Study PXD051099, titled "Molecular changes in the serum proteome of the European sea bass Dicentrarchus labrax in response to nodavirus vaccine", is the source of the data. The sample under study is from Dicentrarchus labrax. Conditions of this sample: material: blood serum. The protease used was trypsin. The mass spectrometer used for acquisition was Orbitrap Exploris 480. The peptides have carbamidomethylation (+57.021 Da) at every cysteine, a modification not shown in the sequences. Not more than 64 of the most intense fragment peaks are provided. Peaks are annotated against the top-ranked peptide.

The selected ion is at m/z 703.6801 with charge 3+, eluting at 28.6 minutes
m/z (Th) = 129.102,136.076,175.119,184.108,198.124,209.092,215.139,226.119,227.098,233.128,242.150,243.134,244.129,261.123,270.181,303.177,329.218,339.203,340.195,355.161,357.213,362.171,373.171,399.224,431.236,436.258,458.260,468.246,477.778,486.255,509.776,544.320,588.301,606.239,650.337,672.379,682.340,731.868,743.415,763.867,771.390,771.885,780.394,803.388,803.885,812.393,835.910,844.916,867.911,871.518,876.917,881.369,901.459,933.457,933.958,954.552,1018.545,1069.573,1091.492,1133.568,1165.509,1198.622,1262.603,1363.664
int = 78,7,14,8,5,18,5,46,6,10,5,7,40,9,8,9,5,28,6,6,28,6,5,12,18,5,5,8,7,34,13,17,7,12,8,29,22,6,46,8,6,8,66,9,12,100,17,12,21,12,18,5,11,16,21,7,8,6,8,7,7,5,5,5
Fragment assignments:
ion	m/z
y_1	175.12
y_2	303.18
y_3	431.24
y_4	544.32
y_5	672.38
y_6	743.42
y_7	871.52
y_7²⁺	436.26
y_8	1018.55
y_8²⁺	509.78
y_9	1133.57
y_11	1363.66
y_11²⁺	682.34
y_12²⁺	763.87
y_13²⁺	812.39
y_14²⁺	876.92
y_15²⁺	933.46
b_2	244.13
b_3	357.21
b_4	486.26
b_9	1091.49
y_8-CH4SO	954.55
y_8-CH4SO²⁺	477.78
y_9-CH4SO	1069.57
y_10-CH4SO	1198.62
y_11-CH4SO²⁺	650.34
y_12-CH4SO²⁺	731.87
y_13-CH4SO²⁺	780.39
y_13-H2O²⁺	803.39
y_13-NH3²⁺	803.89
y_14-CH4SO²⁺	844.92
y_14-H2O²⁺	867.91
y_15-CH4SO²⁺	901.46
b_2-H2O	226.12
b_3-H2O	339.20
b_4-H2O	468.25
a_3	329.22
a_4	458.26
LE-CO internal	215.14
PY-CO internal	233.13
QI internal	242.15
LE internal	243.13
PY internal	261.12
PYT internal	362.17
PYTED internal	606.24
Imm-Y	136.08
y_15²⁺ 13C	933.96
Peptide call: DKLEPYTEDM(+15.99)KAQIQQR
Chance of being right: 0.99
Modifications: oxidation on M10 | Elemental formula: C89H145N25O32S | Mass error: -1.1 ppm | Observed mass: 2108.018 Da